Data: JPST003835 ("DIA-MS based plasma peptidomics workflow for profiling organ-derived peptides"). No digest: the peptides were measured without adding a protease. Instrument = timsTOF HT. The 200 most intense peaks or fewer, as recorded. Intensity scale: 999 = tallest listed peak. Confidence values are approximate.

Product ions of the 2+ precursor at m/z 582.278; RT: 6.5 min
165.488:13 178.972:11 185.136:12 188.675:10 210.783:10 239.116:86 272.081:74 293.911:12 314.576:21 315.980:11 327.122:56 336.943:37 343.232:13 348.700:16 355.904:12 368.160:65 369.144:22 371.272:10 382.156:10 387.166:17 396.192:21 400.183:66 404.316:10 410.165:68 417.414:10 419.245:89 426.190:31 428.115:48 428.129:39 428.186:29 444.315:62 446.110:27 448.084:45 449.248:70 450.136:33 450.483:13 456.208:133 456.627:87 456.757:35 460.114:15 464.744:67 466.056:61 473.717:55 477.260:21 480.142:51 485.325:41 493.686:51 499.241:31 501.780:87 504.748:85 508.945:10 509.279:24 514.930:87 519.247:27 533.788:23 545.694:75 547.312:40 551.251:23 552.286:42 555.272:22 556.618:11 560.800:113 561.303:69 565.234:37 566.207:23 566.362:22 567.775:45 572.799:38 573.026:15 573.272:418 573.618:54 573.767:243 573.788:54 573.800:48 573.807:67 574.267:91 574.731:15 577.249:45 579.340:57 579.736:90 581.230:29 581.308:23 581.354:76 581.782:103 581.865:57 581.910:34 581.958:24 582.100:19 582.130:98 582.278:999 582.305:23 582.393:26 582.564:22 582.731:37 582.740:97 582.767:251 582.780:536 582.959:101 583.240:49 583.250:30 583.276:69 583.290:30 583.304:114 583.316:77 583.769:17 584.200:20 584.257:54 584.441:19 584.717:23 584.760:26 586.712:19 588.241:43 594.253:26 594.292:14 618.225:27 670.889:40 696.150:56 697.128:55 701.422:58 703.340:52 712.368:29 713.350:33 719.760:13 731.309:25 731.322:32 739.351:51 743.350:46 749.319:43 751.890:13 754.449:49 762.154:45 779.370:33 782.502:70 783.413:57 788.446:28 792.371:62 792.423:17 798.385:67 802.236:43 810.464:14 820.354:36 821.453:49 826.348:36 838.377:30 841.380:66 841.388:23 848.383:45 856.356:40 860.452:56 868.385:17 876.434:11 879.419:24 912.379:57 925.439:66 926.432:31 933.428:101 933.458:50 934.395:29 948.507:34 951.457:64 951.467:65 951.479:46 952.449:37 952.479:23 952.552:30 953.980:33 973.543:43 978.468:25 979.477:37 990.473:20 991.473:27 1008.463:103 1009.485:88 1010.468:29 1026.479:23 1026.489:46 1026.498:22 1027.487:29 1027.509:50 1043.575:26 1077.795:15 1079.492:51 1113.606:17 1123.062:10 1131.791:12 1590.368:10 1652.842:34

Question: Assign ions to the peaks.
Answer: 925.439 -> y9, 1026.489 -> y10, 239.116 -> b2, 368.160 -> b3, 838.377 -> b8, 951.457 -> b9, 1008.463 -> b10, 504.748 -> b10++, 779.370 -> y8-NH3, 565.234 -> b5-H2O, 749.319 -> b7-H2O, 820.354 -> b8-H2O, 933.458 -> b9-H2O, 990.473 -> b10-H2O, 991.473 -> b10-NH3, 573.272 -> precursor-H2O++, 573.767 -> precursor-NH3++, 582.278 -> precursor++, 400.183 -> internal QSPS, 1027.487 -> y10 13C

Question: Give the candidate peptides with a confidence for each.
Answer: HTEQSPSALGH (prob. 0.99)